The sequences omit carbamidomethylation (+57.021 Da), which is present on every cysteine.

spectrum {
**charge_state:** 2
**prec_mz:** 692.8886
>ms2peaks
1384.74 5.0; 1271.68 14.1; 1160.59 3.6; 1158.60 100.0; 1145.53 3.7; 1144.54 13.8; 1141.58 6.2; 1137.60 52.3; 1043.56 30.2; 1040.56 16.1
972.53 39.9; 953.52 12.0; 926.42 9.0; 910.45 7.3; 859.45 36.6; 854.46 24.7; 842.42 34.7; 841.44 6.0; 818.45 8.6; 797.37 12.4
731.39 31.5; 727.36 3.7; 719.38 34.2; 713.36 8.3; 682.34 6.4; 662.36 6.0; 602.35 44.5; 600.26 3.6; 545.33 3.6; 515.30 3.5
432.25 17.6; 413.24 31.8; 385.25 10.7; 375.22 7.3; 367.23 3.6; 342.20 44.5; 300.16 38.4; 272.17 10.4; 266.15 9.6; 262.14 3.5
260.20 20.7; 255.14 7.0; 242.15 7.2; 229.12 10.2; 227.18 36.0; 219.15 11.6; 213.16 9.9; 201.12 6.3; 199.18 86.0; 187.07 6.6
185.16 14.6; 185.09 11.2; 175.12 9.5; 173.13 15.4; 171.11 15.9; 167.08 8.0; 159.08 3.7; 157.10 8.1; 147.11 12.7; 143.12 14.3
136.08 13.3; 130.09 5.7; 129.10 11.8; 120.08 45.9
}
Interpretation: ILDALQEGLGDLK (prob. 0.99)
Monoisotopic mass: 1383.7609 Da
Explained intensity: 62%
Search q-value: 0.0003
From protein: Transport protein USO1 (SMACR_09359, A0A8S8ZFR5)
Protein positions: 1083-1095
Order not fixed by the main ion series: none
Labelled peaks: 147.11 y1 | 260.20 y2 | 375.22 y3 | 432.25 y4 | 545.33 y5 | 602.35 y6 | 731.39 y7 | 859.45 y8 | 972.53 y9 | 1158.60 y11 | 1271.68 y12 | 227.18 b2 | 342.20 b3 | 413.24 b4 | 953.52 b9 | 129.10 y1-H2O | 130.09 y1-NH3 | 841.44 y8-H2O | 842.42 y8-NH3 | 1141.58 y11-NH3 | 199.18 a2 | 385.25 a4 | 143.12 int GL-CO | 159.08 int DA-CO | 171.11 int GL | 187.07 int DA | 201.12 int LD-CO | 229.12 int LD | 242.15 int LQ | 300.16 int LDA

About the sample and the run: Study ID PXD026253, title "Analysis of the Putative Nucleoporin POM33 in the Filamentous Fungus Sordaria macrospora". This sample is of Sordaria macrospora origin. Proteolysis: trypsin. Spectra from Q Exactive HF. Note that fragments of known charge are reported as if singly charged.